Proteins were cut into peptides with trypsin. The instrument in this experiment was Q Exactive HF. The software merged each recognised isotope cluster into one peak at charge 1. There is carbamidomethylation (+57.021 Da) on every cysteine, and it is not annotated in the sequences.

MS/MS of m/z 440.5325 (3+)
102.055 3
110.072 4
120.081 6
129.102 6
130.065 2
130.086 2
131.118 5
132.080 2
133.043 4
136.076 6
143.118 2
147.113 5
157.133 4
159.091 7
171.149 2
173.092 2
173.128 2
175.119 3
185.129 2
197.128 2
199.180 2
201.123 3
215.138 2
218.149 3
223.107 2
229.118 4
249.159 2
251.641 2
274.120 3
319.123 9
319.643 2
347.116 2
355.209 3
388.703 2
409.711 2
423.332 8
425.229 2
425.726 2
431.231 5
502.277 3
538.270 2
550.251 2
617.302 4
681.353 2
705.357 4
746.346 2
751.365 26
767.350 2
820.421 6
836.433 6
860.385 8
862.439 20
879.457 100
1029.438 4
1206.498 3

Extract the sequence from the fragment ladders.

Precursor at m/z 440.5325 and 3+, hence neutral mass 1318.576 Da.

y-ion ladder, read starting at the C-terminus, from H2O plus a proton (19.018):
y1 147.113: +128.095 = K
y2 218.149: +71.036 = A
y3 355.209: +137.060 = H
y4 502.277: +147.068 = F
y5 617.302: +115.025 = D
y6 746.346: +129.044 = E
y7 860.385: +114.039 = N
y9 1206.498: +346.113 = perhaps C(+57.02) + W (order unknown)
Difference between MH+ and the last y ion: 113.08 = L/I

Partial sequence: L[346.113]NEDFHAK. I and L are not distinguished.

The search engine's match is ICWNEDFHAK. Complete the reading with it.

C(cam)W weighs 346.110, for the gap of 346.113.
Calculated mass 1318.576 Da; observed 1318.576 Da.

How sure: firm, 99%
Explained peaks: 147.113 = y1, 218.149 = y2, 355.209 = y3, 502.277 = y4, 251.641 = y4++, 617.302 = y5, 746.346 = y6, 860.385 = y7, 1206.498 = y9, 274.120 = b2, 129.102 = y1-H2O, 130.086 = y1-NH3, 201.123 = y2-NH3, 1029.438 = y8-NH3, 102.055 = E immonium, 110.072 = H immonium, 120.081 = F immonium, 133.043 = C(cam) immonium, 159.091 = W immonium